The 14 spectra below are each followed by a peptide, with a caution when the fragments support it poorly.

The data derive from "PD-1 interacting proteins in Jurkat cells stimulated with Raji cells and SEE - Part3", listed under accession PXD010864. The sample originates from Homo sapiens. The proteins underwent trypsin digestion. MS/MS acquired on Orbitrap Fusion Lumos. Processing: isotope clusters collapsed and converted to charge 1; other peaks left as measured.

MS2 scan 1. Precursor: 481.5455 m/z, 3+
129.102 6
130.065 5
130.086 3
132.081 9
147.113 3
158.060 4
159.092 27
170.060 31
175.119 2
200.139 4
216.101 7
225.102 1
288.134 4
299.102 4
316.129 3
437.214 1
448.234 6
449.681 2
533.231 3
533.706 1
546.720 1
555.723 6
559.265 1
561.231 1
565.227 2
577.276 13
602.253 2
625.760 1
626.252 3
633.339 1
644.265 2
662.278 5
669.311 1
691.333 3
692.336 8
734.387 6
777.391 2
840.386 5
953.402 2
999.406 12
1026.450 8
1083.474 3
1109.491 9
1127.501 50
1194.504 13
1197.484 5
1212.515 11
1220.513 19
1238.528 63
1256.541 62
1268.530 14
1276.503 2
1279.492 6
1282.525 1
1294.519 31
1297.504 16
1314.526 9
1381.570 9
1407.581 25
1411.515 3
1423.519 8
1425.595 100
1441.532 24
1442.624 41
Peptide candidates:
  WETGEVQAQSAAK plus a calcium ion in place of two protons (+37.947 Da), site not determined | 0.40
Labelled peaks: y12-H2O at 1238.528 | y12 at 1256.541 | y11 at 1127.501 | precursor at 1442.624 | immonium W at 159.092 | y11-H2O at 1109.491 | y10 at 1026.450 | y1-H2O at 129.102 | b12-NH3 at 1279.492 | a2 at 288.134 | y2-H2O at 200.139 | y1 at 147.113 | y1-NH3 at 130.086 | b2 at 316.129

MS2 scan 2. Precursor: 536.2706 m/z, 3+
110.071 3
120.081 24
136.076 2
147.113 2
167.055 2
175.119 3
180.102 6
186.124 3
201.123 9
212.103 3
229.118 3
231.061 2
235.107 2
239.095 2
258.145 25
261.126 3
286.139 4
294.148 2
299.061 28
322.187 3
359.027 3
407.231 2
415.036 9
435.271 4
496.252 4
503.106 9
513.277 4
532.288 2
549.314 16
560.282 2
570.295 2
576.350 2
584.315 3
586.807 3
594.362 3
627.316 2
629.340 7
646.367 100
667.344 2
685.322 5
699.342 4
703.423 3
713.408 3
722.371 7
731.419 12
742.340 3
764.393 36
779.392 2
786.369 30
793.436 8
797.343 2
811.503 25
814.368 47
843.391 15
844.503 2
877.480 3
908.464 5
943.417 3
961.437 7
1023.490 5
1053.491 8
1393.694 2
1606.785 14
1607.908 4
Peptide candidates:
  K[Carbamidomethyl]VNNADDFPNLFR | 0.45
  [Carbamidomethyl]-KVNNADDFPNLFR | 0.45
Labelled peaks, taking the likeliest candidate: y5 at 646.367 | b7 at 814.368 | a7 at 786.369 | immonium F at 120.081 | y4 at 549.314 | y6 at 793.436 | b8 at 961.437 | y5-NH3 at 629.340 | y7 at 908.464 | y8 at 1023.490 | b6 at 699.342 | y3 at 435.271 | b4 at 513.277 | b4-NH3 at 496.252 | y1 at 175.119 | y2 at 322.187 | b5 at 584.315 | PN internal at 212.103 | y4-NH3 at 532.288 | b7-NH3 at 797.343 | DD internal at 231.061

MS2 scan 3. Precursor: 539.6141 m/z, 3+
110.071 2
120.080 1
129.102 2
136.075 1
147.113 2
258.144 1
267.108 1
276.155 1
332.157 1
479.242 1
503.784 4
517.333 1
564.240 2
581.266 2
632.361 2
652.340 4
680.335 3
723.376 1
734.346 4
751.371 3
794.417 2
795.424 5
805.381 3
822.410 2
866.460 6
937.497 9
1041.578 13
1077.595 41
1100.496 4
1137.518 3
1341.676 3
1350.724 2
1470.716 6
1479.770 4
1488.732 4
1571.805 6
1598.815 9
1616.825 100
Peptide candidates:
  HEEK[Carbamidomethyl]VAAYDKLEK | 0.40
  HEE[Carbamidomethyl]KVAAYDKLEK | 0.30
Labelled peaks, taking the likeliest candidate: precursor at 1616.825 | y8 at 937.497 | b12 at 1470.716 | y7 at 866.460 | y6 at 795.424 | y12 at 1479.770 | b6-NH3 at 734.346 | b9 at 1100.496 | a5 at 652.340 | b11 at 1341.676 | b6 at 751.371 | b7-NH3 at 805.381 | b5 at 680.335 | immonium H at 110.071 | y1 at 147.113 | y1-H2O at 129.102 | y5 at 632.361 | a7 at 794.417 | b4-NH3 at 564.240 | b4 at 581.266 | b7 at 822.410 | y11 at 1350.724 | immonium Y at 136.075 | a6 at 723.376 | b2 at 267.108 | b5-NH3++ at 332.157 | y2 at 276.155 | y2-H2O at 258.144 | y4 at 517.333

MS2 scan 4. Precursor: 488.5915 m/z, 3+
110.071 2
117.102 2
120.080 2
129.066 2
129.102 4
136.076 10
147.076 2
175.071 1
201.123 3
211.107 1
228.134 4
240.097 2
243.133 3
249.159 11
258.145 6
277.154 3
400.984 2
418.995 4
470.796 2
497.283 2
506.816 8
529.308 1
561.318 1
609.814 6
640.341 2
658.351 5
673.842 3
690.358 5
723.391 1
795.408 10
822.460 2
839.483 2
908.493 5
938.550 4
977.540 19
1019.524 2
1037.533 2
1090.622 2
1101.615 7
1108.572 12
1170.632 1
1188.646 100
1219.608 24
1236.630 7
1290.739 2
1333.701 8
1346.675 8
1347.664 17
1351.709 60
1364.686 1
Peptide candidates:
  VQQAELHT[Formyl]GSLPR | 0.85
Formula: C62H102N20O21
Matched intensity: 30%
Cleavages seen: 8 of 12
Labelled peaks: y11-NH3 at 1219.608 | y12-NH3 at 1347.664 | y10 at 1108.572 | y7 at 795.408 | y12-H2O at 1346.675 | y11 at 1236.630 | y11-H2O++ at 609.814 | GSL internal at 258.145 | y8 at 908.493 | y6 at 658.351 | b2 at 228.134 | y12-H2O++ at 673.842 | y6-H2O at 640.341 | y9-H2O at 1019.524 | immonium H at 110.071 | y9 at 1037.533 | y12 at 1364.686 | b2-NH3 at 211.107 | y5 at 529.308

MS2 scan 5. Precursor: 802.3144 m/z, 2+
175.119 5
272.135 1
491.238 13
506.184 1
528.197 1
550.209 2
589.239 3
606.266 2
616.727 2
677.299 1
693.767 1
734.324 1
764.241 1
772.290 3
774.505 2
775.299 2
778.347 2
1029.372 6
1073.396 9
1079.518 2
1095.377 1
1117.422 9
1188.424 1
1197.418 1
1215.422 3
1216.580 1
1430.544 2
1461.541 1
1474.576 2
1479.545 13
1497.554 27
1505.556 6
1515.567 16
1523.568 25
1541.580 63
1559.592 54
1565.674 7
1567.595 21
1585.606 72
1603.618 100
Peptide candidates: unassigned

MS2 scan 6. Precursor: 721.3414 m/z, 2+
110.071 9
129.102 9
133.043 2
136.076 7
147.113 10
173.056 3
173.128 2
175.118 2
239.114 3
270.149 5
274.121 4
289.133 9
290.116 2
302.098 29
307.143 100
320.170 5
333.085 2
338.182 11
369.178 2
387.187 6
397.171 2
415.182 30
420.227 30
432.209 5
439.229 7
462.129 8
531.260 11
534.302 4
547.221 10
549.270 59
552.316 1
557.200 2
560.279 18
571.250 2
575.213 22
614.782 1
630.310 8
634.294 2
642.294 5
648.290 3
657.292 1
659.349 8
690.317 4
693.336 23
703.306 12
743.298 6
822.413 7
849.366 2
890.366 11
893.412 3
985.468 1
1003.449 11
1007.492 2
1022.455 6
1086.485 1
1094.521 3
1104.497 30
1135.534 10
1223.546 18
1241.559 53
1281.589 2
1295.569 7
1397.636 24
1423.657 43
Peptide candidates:
  SLHTLFGDELC[Carbamidomethyl]K + a sodium ion in place of a proton (+21.982 Da) (site open) | 0.90
Labelled peaks: y2 at 307.143 | y4 at 549.270 | y10 at 1241.559 | y9 at 1104.497 | y3 at 420.227 | y10-H2O at 1223.546 | y7 at 890.366 | b3 at 338.182 | y8 at 1003.449 | y4-H2O at 531.260 | y1 at 147.113 | b10 at 1135.534 | y2-H2O at 289.133 | y1-H2O at 129.102 | immonium H at 110.071 | b11 at 1295.569 | b4 at 439.229 | y6 at 743.298 | b9 at 1022.455 | b3-H2O at 320.170 | b5-H2O at 534.302 | LC[Carbamidomethyl] internal at 274.121 | b11++ at 648.290 | b8 at 893.412 | HT internal at 239.114 | a2 at 173.128 | y2-NH3 at 290.116 | immonium C(cam) at 133.043 | y9-H2O at 1086.485 | b5 at 552.316

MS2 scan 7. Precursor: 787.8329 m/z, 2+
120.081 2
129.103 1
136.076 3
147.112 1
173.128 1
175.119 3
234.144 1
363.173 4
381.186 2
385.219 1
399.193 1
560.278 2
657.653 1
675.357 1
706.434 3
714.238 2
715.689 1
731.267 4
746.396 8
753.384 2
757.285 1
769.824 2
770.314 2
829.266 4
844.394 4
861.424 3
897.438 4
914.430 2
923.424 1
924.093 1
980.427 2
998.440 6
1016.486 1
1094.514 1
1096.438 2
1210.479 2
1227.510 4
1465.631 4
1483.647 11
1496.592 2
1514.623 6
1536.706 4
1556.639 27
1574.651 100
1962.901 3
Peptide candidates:
  AFENDVDALC[Carbamidomethyl]NLR with a calcium ion in place of two protons (+37.947 Da) (unlocalised) | 0.40
Labelled peaks: precursor at 1574.651 | y6 at 746.396 | y7-NH3 at 844.394 | y10 at 1227.510 | b7 at 829.266 | y1 at 175.119 | y7 at 861.424 | y10-NH3 at 1210.479 | y9-NH3 at 1096.438 | immonium F at 120.081 | b6 at 714.238 | y3-NH3 at 385.219 | y5 at 675.357

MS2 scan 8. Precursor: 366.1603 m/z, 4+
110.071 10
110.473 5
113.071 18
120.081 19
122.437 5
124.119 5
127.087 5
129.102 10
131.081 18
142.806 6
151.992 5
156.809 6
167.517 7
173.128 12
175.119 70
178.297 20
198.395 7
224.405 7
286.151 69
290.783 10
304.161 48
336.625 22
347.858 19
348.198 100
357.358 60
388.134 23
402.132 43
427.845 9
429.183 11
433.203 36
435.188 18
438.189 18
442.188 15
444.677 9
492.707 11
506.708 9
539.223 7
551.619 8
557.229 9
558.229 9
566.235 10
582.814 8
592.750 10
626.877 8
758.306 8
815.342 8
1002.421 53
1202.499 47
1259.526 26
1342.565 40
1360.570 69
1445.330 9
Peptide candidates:
  TGTAEMSSILEER + a calcium ion in place of two protons (+37.947 Da) (site open) | 0.90
Labelled peaks: y1 at 175.119 | y12 at 1360.570 | y2-H2O at 286.151 | y2 at 304.161 | y10 at 1202.499 | y12-H2O at 1342.565 | y3 at 433.203 | a2 at 131.081 | y9++ at 566.235 | y10-H2O++ at 592.750 | y9-H2O++ at 557.229

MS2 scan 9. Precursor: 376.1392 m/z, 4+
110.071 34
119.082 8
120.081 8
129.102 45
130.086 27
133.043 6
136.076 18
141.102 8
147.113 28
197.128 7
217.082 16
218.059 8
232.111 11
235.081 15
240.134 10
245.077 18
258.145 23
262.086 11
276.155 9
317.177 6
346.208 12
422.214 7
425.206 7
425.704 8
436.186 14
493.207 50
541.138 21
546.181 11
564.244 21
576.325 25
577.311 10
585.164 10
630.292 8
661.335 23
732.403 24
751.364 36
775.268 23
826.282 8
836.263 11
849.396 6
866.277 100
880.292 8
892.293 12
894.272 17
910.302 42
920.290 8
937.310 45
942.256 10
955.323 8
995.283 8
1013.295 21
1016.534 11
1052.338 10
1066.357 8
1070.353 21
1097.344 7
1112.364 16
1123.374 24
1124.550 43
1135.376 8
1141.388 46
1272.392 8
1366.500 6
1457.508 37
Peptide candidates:
  TC[Carbamidomethyl]VADESHAGC[Carbamidomethyl]EK with a calcium ion in place of two protons (+37.947 Da) (unlocalised) | 0.90
Labelled peaks: y4 at 493.207 | y10 at 1141.388 | y8-H2O at 937.310 | y1-H2O at 129.102 | immonium H at 110.071 | y1 at 147.113 | y1-NH3 at 130.086 | y10-H2O at 1123.374 | y2-H2O at 258.145 | y5 at 564.244 | y9 at 1070.353 | y3 at 436.186 | b2 at 262.086 | y9-H2O at 1052.338 | y2 at 276.155 | y8 at 955.323 | b10 at 1066.357 | b8-H2O at 920.290 | immonium C(cam) at 133.043

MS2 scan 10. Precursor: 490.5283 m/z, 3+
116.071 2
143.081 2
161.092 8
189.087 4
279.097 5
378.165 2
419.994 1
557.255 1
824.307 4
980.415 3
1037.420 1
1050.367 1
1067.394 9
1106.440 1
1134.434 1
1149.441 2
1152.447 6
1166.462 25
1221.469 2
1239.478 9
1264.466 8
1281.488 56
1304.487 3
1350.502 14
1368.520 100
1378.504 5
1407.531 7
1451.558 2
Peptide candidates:
  TSDVNETQPPQSE plus a calcium ion in place of two protons (+37.947 Da), site not determined | 0.40
Labelled peaks: y12 at 1368.520 | y11 at 1281.488 | y10 at 1166.462 | y12-H2O at 1350.502 | y9 at 1067.394 | a2 at 161.092 | y11-NH3 at 1264.466 | b2 at 189.087 | y10-NH3 at 1149.441 | y9-NH3 at 1050.367 | y5 at 557.255

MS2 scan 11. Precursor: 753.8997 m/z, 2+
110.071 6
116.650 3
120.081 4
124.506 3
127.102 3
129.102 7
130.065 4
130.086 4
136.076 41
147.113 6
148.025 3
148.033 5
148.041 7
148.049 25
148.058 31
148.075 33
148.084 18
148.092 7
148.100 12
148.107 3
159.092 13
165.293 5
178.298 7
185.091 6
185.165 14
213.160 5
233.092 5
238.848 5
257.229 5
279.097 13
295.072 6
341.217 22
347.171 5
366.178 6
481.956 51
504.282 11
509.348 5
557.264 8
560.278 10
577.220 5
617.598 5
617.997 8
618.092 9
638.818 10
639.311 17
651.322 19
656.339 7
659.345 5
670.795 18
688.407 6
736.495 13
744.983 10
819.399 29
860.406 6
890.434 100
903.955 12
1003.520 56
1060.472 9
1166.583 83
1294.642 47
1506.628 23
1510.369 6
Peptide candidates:
  VIQYLAYVAS[Formyl]SHK | 0.45
  VIQYLAYVASS[Formyl]HK | 0.45
Labelled peaks, taking the likeliest candidate: y8 at 890.434 | y10 at 1166.583 | y9 at 1003.520 | y11 at 1294.642 | immonium Y at 136.076 | y7 at 819.399 | b3 at 341.217 | y6-NH3 at 639.311 | a2 at 185.165 | b4 at 504.282 | y11-H2O++ at 638.818 | y5 at 557.264 | y1-H2O at 129.102 | y6 at 656.339 | immonium H at 110.071 | b6 at 688.407 | y1 at 147.113 | b2 at 213.160 | y1-NH3 at 130.086

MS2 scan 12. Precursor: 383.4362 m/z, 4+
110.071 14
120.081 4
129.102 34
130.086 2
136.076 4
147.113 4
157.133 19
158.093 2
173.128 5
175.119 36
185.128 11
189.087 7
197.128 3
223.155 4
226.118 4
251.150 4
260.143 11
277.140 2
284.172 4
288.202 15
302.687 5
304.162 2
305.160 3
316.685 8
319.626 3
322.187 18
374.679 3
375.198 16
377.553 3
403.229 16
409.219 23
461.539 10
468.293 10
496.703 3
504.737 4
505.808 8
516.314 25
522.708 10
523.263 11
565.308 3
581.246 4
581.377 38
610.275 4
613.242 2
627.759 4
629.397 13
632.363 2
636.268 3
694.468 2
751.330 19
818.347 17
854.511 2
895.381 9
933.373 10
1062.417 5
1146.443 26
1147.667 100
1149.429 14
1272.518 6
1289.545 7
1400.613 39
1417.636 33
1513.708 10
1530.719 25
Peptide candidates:
  LKQVEDEKNSFR + a calcium ion in place of two protons (+37.947 Da) (site open) | 0.90
Labelled peaks: y11-NH3 at 1400.613 | y1 at 175.119 | y11 at 1417.636 | precursor at 1530.719 | y3 at 409.219 | y2 at 322.187 | y6 at 818.347 | y4 at 523.263 | y8-H2O++ at 522.708 | y7 at 933.373 | y10 at 1289.545 | y10-NH3 at 1272.518 | y8 at 1062.417 | y9++ at 581.246 | immonium F at 120.081 | b8++ at 504.737 | y10-H2O++ at 636.268 | y2-NH3 at 305.160 | y1-NH3 at 158.093

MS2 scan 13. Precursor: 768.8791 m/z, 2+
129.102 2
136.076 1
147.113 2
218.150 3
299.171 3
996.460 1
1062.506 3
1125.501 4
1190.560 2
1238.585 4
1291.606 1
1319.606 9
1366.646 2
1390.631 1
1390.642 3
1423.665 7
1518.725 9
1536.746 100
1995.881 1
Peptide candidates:
  IGQLEEQLEQEAK with a sodium ion in place of a proton (+21.982 Da); the site is not settled | 0.90
Labelled peaks: precursor at 1536.746 | b11 at 1319.606 | y12 at 1423.665 | y9 at 1125.501 | y10 at 1238.585 | b12 at 1390.642 | y2 at 218.150 | b3 at 299.171 | b9 at 1062.506 | y11 at 1366.646 | b10 at 1190.560 | y1-H2O at 129.102 | y1 at 147.113 | a11 at 1291.606

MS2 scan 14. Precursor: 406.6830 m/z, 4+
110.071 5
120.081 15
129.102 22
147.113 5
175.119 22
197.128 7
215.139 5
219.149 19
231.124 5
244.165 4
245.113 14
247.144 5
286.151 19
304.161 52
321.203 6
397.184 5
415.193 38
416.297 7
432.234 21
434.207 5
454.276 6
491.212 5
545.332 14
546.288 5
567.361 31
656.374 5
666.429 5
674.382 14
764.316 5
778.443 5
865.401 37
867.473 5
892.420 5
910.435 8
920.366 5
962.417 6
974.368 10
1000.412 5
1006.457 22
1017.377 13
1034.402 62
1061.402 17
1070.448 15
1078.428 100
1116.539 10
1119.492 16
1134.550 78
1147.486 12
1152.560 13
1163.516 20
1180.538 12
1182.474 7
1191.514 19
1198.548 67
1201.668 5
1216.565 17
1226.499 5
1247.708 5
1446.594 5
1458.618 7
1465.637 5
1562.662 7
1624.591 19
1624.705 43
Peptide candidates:
  NKHEAMITDLEER plus a calcium ion in place of two protons (+37.947 Da), site not determined | 0.40
Labelled peaks: b9 at 1078.428 | y2 at 304.161 | y3-H2O at 415.193 | y1 at 175.119 | a10 at 1163.516 | y2-H2O at 286.151 | b10 at 1191.514 | b9-NH3 at 1061.402 | y4 at 546.288 | y10-H2O at 1226.499 | immonium H at 110.071